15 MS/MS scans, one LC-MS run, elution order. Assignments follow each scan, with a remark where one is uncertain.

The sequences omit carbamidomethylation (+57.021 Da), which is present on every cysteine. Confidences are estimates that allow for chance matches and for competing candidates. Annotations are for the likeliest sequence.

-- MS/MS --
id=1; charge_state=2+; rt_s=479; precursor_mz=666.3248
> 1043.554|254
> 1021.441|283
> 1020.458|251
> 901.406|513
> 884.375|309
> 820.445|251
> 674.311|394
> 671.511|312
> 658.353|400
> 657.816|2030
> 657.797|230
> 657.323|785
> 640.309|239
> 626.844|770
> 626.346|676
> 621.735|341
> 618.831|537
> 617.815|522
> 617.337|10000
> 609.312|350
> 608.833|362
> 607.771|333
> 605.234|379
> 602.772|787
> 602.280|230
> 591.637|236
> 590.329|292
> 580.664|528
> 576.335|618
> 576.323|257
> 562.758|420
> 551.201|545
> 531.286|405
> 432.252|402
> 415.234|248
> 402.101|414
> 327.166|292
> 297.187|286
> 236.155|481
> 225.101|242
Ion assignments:
- 432.25: y4
- 658.35: y6
- 674.31: b5
- 576.34: b5-H3PO4
- 617.34: precursor-H3PO4 2+
- 657.32: precursor-H2O 2+
- 657.82: precursor-NH3 2+
Peptide: RRPPS(+79.97)PEPSTK - low, 50%; something unlisted - low, 50%

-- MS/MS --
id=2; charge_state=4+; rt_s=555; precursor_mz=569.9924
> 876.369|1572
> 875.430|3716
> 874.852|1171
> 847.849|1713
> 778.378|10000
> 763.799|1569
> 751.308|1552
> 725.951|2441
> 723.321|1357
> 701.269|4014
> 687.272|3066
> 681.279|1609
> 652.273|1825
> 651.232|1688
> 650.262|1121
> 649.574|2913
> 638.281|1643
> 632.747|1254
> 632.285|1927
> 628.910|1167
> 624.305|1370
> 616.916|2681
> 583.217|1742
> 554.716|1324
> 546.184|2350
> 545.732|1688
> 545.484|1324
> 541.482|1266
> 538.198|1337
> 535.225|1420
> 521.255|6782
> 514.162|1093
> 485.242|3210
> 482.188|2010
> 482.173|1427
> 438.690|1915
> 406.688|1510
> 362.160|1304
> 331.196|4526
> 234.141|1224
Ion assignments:
- 234.14: y2
- 331.20: y3
- 632.29: y6
- 876.37: y8
- 438.69: y8 2+
- 763.80: y13 2+
- 847.85: y15 2+
- 725.95: y19 3+
- 583.22: b5
- 751.31: b7
- 632.75: b11 2+
- 701.27: b12 2+
- 649.57: b17 3+
- 406.69: y8-CH4SO 2+
- 485.24: b5-H3PO4
- 652.27: b12-H3PO4 2+
- 545.48: precursor-H3PO4 4+
- 482.17: int ASRS(+79.97)
- 546.18: int PM(+15.99)ADD
- 545.73: precursor-H3PO4 4+ iso1
Peptide: TASRS(+79.97)PASCHEHPM(+15.99)ADDPSK - low, 60%; TAS(+79.97)RSPASCHEHPM(+15.99)ADDPSK - very low, 25%; something unlisted - very low, 15%
The peaks do not settle the modification site.
Protein's organism: Homo sapiens

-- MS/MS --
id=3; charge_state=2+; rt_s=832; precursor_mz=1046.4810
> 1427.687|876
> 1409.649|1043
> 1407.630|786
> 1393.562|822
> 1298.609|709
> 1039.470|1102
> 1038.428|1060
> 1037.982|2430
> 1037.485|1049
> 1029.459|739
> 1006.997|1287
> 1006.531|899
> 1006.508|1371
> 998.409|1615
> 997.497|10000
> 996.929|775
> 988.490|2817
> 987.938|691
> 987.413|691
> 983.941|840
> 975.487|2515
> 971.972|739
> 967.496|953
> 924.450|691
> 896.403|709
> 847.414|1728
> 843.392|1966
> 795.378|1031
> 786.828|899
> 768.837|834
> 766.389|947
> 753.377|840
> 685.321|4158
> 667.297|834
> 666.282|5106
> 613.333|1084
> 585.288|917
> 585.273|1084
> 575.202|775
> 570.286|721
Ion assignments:
- 666.28: y6
- 1407.63: y13
- 685.32: b6
- 843.39: b8
- 585.29: b11 2+
- 1298.61: b12
- 896.40: b16 2+
- 1409.65: b13-NH3
- 753.38: b14-H2O 2+
- 847.41: b16-H3PO4 2+
- 924.45: b18-H3PO4 2+
- 997.50: precursor-H3PO4 2+
- 1037.49: precursor-H2O 2+
- 1037.98: precursor-NH3 2+
Peptide: RVGEQDSAPTQEKPTS(+79.97)PGK - fairly high, 85%; something unlisted - very low, 15%
PTMs: phosphorylation on S16; Bonds covered: 6 of 18; Protein's organism: Homo sapiens

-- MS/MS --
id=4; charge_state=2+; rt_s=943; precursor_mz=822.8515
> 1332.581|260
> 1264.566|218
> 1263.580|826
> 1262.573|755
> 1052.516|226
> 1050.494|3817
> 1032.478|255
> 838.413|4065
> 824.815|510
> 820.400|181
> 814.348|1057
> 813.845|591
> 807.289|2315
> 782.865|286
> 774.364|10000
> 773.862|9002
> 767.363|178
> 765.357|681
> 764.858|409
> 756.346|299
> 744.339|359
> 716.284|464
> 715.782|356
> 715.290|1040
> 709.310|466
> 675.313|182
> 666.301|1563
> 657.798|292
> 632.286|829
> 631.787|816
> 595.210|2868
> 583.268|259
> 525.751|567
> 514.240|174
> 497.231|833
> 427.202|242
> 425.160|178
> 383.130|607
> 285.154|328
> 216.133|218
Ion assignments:
- 427.20: y3
- 514.24: y4
- 838.41: y7
- 1050.49: y9
- 525.75: y9 2+
- 583.27: y10 2+
- 1262.57: y11
- 631.79: y11 2+
- 715.29: y12 2+
- 216.13: b2
- 383.13: b3
- 595.21: b5
- 807.29: b7
- 820.40: y7-H2O
- 1032.48: y9-H2O
- 666.30: y12-H3PO4 2+
- 285.15: b3-H3PO4
- 497.23: b5-H3PO4
- 709.31: b7-H3PO4
- 773.86: precursor-H3PO4 2+
- 813.85: precursor-H2O 2+
- 814.35: precursor-NH3 2+
- 632.29: y11 2+ iso1
- 774.36: precursor-H3PO4 2+ iso1
- 1263.58: y11 iso1
Peptide: SKS(+79.97)PDPDPNLSHDR - high, 99%
PTMs: phosphorylation on S3; Bonds covered: 7 of 13; Protein's organism: Homo sapiens

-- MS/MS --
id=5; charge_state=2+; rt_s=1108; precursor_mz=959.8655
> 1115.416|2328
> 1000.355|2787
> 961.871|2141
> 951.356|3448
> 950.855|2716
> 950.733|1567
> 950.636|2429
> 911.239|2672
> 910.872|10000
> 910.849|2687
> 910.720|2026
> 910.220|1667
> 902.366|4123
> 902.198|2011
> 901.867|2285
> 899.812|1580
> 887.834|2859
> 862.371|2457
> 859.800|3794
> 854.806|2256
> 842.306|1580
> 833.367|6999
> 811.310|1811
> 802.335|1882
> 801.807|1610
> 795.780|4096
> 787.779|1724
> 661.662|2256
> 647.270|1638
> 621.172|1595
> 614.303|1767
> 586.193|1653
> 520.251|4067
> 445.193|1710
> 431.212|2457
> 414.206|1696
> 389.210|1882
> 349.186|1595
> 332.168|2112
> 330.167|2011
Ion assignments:
- 349.19: y3
- 520.25: y5
- 833.37: y8
- 1000.36: y9
- 1115.42: y10
- 859.80: y15 2+
- 330.17: b3
- 431.21: b4
- 910.87: precursor-H3PO4 2+
- 950.86: precursor-H2O 2+
- 951.36: precursor-NH3 2+
Peptide: SLETDEEDS(+79.97)PSEGNSSR - high, 99%
PTMs: phosphorylation on S9; Bonds covered: 8 of 16; Protein's organism: Homo sapiens

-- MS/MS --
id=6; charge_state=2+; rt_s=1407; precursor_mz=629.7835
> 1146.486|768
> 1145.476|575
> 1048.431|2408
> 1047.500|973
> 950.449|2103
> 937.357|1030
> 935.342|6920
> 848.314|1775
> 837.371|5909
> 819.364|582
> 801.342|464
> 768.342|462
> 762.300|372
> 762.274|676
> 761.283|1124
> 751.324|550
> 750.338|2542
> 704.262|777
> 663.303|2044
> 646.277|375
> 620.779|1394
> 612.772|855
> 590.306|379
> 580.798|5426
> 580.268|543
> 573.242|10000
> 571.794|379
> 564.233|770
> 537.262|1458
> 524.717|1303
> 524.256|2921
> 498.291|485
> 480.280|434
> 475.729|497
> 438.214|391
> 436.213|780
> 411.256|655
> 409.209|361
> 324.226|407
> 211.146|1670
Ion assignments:
- 436.21: y4
- 537.26: y5
- 704.26: y6
- 761.28: y7
- 848.31: y8
- 935.34: y9
- 1048.43: y10
- 524.72: y10 2+
- 1145.48: y11
- 573.24: y11 2+
- 211.15: b2
- 324.23: b3
- 411.26: b4
- 498.29: b5
- 663.30: y7-H3PO4
- 750.34: y8-H3PO4
- 837.37: y9-H3PO4
- 950.45: y10-H3PO4
- 475.73: y10-H3PO4 2+
- 1047.50: y11-H3PO4
- 524.26: y11-H3PO4 2+
- 564.23: y11-H2O 2+
- 480.28: b5-H2O
- 580.80: precursor-H3PO4 2+
- 620.78: precursor-H2O 2+
- 1146.49: y11 iso1
Peptide: LPISSGS(+79.97)TSSSR - fairly high, 95%
PTMs: phosphorylation on S7; Bonds covered: 8 of 11; Protein's organism: Homo sapiens

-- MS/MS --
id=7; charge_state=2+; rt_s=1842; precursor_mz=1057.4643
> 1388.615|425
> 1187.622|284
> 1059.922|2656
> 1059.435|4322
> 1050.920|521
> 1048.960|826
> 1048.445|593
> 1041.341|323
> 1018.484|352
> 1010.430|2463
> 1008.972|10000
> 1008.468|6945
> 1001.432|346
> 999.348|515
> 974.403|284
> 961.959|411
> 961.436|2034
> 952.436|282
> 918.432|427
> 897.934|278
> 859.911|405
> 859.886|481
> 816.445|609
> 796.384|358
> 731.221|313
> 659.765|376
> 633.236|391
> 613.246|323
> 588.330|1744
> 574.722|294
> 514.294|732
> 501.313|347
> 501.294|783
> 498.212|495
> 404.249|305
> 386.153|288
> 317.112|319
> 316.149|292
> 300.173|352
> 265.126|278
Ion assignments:
- 404.25: y4
- 501.29: y5
- 588.33: y6
- 816.45: y8
- 1187.62: y11
- 859.91: y16 2+
- 1041.34: b9
- 498.21: b5-H3PO4
- 613.25: b6-H3PO4
- 1008.47: precursor-H3PO4 2+
- 1048.45: precursor-H2O 2+
- 1048.96: precursor-NH3 2+
- 316.15: int EVS
- 1008.97: precursor-H3PO4 2+ iso1
Peptide: S(+79.97)LDEADSENKEEVSPLGSK - medium, 75%; SLDEADS(+79.97)ENKEEVSPLGSK - very low, 20%
The peaks do not settle the modification site.
Protein's organism: Homo sapiens

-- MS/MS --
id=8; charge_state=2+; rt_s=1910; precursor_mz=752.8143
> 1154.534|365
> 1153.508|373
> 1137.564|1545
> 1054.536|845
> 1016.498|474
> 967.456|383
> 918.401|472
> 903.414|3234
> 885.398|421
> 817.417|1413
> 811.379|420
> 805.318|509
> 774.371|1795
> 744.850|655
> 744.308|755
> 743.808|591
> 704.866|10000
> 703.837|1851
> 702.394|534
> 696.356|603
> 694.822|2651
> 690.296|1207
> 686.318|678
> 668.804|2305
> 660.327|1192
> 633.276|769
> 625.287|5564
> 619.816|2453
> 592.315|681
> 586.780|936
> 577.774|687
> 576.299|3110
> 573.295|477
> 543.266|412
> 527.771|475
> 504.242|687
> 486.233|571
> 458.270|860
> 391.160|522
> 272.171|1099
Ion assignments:
- 458.27: y4
- 573.30: y5
- 660.33: y6
- 774.37: y7
- 903.41: y8
- 1016.50: y9
- 885.40: y8-H2O
- 543.27: y10-H3PO4 2+
- 586.78: y11-H3PO4 2+
- 391.16: b4-H3PO4
- 504.24: b5-H3PO4
- 743.81: precursor-H2O 2+
- 744.31: precursor-NH3 2+
Peptide: FSSS(+79.97)IENSDSPVR - medium, 70%; FSS(+79.97)SIENSDSPVR - very low, 25%
The peaks do not settle the modification site.
Protein's organism: Homo sapiens

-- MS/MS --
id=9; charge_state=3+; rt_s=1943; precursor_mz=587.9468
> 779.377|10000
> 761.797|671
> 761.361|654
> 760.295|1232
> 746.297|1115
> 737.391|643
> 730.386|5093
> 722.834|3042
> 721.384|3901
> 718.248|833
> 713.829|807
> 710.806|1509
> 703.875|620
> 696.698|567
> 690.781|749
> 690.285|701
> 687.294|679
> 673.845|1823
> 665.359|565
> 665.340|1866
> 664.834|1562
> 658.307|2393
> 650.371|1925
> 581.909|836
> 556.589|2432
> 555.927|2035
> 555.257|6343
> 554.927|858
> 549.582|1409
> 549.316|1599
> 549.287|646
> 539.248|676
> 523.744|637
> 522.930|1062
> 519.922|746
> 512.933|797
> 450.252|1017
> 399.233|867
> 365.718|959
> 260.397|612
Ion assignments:
- 450.25: y4
- 549.32: y5
- 650.37: y6
- 737.39: y7
- 658.31: y12 2+
- 722.83: y13 2+
- 779.38: y14 2+
- 519.92: y14 3+
- 673.85: y13-H3PO4 2+
- 713.83: y13-H2O 2+
- 730.39: y14-H3PO4 2+
- 399.23: int LER
Peptide: GFLERPSS(+79.97)ASTVTTTK - low, 45%; GFLERPS(+79.97)SASTVTTTK - very low, 35%; GFLERPSSAS(+79.97)TVTTTK - very low, 5%
The peaks do not settle the modification site.
Protein's organism: Homo sapiens

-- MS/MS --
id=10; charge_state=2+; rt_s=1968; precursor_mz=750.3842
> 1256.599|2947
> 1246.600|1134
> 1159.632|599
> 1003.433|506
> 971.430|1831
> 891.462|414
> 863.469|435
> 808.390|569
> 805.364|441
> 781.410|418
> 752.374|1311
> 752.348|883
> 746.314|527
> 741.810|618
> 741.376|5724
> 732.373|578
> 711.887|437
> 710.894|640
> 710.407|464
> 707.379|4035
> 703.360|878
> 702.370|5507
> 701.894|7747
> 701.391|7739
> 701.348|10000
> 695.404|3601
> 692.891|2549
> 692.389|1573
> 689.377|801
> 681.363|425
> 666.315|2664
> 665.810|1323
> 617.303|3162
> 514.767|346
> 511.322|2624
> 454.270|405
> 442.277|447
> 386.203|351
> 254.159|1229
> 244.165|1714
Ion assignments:
- 244.17: y2
- 511.32: y5
- 695.40: y7
- 1246.60: y12
- 254.16: b2
- 454.27: b4
- 805.36: b7
- 1256.60: b12
- 707.38: b7-H3PO4
- 891.46: b9-H3PO4
- 971.43: b9-H2O
- 701.39: precursor-H3PO4 2+
- 741.38: precursor-H2O 2+
- 701.89: precursor-H3PO4 2+ iso1
Peptide: RPSLPSS(+79.97)PSPGLPK - low, 45%; RPSLPS(+79.97)SPSPGLPK - low, 40%; something unlisted - very low, 15%
The peaks do not settle the modification site.
Protein's organism: Homo sapiens

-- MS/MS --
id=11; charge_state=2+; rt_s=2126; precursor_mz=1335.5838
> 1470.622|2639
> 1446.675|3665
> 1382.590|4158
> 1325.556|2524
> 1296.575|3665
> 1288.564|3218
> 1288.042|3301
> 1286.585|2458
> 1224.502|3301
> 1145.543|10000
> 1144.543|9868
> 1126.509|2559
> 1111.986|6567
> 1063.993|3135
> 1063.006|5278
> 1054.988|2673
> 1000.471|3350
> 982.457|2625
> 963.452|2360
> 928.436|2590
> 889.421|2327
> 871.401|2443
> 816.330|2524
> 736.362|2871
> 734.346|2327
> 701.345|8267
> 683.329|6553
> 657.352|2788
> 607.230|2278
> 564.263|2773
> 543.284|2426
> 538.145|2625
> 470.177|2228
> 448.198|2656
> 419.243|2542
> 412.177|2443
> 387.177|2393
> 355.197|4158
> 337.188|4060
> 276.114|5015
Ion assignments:
- 419.24: y3
- 734.35: y8
- 1224.50: y12
- 1325.56: y13
- 1382.59: y14
- 1111.99: y24 2+
- 276.11: b3
- 448.20: b5
- 701.35: b8
- 889.42: b10
- 1446.68: b17
- 1126.51: y12-H3PO4
- 1063.01: y24-H3PO4 2+
- 683.33: b8-H2O
- 871.40: b10-H2O
- 928.44: b11-H2O
- 1286.59: precursor-H3PO4 2+
- 355.20: int TPGV
Peptide: SSTATPGVTSGPSASGTPPS(+79.97)EGGGGSFPR - medium, 70%; SSTATPGVTSGPSASGTPPSEGGGGS(+79.97)FPR - very low, 10%; SSTATPGVTSGPSASGT(+79.97)PPSEGGGGSFPR - very low, 5%
The peaks do not settle the modification site.
Protein's organism: Homo sapiens

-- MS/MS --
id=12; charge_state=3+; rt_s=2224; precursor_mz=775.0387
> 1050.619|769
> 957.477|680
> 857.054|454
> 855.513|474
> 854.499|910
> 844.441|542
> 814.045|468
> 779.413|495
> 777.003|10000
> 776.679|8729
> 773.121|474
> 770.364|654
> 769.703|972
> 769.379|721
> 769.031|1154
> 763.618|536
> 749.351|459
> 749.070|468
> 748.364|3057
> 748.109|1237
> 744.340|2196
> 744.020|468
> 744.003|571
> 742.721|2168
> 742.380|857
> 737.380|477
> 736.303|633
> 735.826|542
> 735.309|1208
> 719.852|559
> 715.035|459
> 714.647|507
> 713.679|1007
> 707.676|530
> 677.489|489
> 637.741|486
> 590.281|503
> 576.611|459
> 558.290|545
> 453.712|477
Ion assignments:
- 854.50: y8
- 1050.62: y10
- 779.41: y14 2+
- 713.68: y21 3+
- 735.31: b15 2+
- 742.38: precursor-H3PO4 3+
- 769.03: precursor-H2O 3+
- 769.38: precursor-NH3 3+
- 742.72: precursor-H3PO4 3+ iso1
Peptide: SPGGHSDGASPRS(+79.97)PVPTTLPGLR - very low, 25%; S(+79.97)PGGHSDGASPRSPVPTTLPGLR - very low, 20%; SPGGHSDGAS(+79.97)PRSPVPTTLPGLR - very low, 10%; something unlisted - low, 45%
The peaks do not settle the modification site.

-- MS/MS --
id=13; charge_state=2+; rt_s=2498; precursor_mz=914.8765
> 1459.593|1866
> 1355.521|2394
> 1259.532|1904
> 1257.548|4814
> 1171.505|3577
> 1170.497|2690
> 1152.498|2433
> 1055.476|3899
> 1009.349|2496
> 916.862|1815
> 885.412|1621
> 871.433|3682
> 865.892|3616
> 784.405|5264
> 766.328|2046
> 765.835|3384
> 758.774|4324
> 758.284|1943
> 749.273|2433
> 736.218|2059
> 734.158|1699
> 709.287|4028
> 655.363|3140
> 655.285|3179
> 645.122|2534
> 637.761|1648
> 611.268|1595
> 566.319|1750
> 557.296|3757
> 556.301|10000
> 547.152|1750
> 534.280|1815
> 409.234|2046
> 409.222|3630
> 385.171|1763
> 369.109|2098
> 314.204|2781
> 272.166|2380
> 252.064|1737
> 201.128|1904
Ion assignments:
- 272.17: y2
- 409.23: y3
- 556.30: y4
- 655.36: y5
- 784.41: y6
- 871.43: y7
- 1355.52: y11
- 758.28: y12 2+
- 314.20: b3
- 1055.48: y9-H3PO4
- 1170.50: y10-H3PO4
- 1257.55: y11-H3PO4
- 709.29: y12-H3PO4 2+
- 749.27: y12-H2O 2+
- 765.84: y13-H3PO4 2+
- 1459.59: b13-H3PO4
- 865.89: precursor-H3PO4 2+
- 1171.51: y10-H3PO4 iso1
Peptide: SILCSDS(+79.97)DSEVFHPR - high, 98%
PTMs: phosphorylation on S7; Bonds covered: 8 of 14; Protein's organism: Homo sapiens

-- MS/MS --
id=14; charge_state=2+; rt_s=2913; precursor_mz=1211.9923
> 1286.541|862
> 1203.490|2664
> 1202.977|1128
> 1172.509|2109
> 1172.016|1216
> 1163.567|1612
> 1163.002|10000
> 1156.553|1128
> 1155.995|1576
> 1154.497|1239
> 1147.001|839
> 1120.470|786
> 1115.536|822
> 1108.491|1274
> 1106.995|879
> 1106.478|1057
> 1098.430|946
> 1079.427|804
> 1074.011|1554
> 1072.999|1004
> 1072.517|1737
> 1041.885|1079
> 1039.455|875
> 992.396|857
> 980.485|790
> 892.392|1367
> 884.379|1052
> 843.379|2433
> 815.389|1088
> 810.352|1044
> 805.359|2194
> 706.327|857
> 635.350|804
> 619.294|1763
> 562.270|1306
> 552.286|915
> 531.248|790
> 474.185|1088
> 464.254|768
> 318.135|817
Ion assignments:
- 562.27: y4
- 619.29: y5
- 805.36: y7
- 892.39: y8
- 1039.46: y9
- 706.33: b6
- 843.38: b7
- 1108.49: y10-H3PO4
- 810.35: y15-H3PO4 2+
- 992.40: y18-H3PO4 2+
- 1286.54: b12-H3PO4
- 815.39: a7
- 1163.00: precursor-H3PO4 2+
- 1202.98: precursor-H2O 2+
- 1203.49: precursor-NH3 2+
Peptide: DLLGCFHSGTES(+79.97)FSGEGCQVR - medium, 75%; DLLGCFHS(+79.97)GTESFSGEGCQVR - very low, 15%
The peaks do not settle the modification site.
Protein's organism: Homo sapiens

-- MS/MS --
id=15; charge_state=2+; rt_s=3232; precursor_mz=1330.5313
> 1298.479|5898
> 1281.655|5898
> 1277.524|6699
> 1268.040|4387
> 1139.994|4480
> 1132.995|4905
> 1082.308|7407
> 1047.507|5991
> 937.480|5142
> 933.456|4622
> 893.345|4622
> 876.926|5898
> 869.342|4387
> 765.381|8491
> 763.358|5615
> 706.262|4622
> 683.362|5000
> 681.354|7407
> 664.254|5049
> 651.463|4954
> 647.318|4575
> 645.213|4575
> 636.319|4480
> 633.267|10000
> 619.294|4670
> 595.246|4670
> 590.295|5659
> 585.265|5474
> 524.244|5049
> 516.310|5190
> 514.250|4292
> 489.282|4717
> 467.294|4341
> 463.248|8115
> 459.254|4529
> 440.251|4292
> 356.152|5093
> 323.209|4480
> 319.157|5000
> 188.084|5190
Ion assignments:
- 645.21: y5
- 323.21: b3-H2O
Peptide: VLQAMGYPTGFDADIECM(+15.99)SS(+79.97)DEK - very low, 30%; VLQAM(+15.99)GYPTGFDADIECMS(+79.97)SDEK - very low, 20%; VLQAMGYPTGFDADIECM(+15.99)S(+79.97)SDEK - very low, 10%; something unlisted - low, 40%
The peaks do not settle the modification site.

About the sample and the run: The specimen is from Homo sapiens. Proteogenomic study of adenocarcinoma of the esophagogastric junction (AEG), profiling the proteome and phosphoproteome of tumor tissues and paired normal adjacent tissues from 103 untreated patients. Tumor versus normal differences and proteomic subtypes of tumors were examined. The digestion used trypsin. Data acquired on autoflex.